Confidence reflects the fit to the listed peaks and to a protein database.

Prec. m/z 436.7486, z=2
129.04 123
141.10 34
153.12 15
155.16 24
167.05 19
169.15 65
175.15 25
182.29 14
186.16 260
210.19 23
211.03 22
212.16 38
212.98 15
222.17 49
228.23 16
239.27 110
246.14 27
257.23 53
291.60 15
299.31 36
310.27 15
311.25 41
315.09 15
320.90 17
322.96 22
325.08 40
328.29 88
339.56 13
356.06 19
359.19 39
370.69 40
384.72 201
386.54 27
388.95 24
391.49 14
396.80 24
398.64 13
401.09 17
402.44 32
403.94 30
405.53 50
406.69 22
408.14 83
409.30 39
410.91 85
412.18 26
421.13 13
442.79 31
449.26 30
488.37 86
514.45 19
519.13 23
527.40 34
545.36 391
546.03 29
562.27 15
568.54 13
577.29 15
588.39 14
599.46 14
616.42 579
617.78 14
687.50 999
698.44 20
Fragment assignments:
175.15  y(1) +R
246.14  y(2) +A
359.19  y(3) +L
488.37  y(4) +E
545.36  y(5) +G
616.42  y(6) +A
687.50  y(7) +A
408.14  y(8) 2+ +K
186.16  b(2) +GK
257.23  b(3) +A
328.29  b(4) +A
698.44  b(8)
527.40  y(5)-H2O
169.15  b(2)-NH3
239.27  b(3)-H2O
311.25  b(4)-NH3
Possible sequences:
  GKAAGELAR (99%)
PTMs: none; Formula: C36H65N13O12; Precursor error: -5.6 ppm; Intensity explained: 67%; Measured neutral mass: 871.483 Da; Order taken from the database: none

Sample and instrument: Species in the dataset: Mus musculus and Rattus norvegicus. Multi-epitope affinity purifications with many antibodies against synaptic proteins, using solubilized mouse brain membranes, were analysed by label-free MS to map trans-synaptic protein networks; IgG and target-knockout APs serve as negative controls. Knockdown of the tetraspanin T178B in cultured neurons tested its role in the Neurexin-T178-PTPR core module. Experimental condition: material: brain membrane fraction; genotype: HA-NLGN1 knock-in; treatment: affinity purification with anti-HA-NLGN1; method: Orbitrap Elite, CID top10. Digested with trypsin. The peptide ions were fragmented by CID. Fragment tolerance: 0.5 m/z.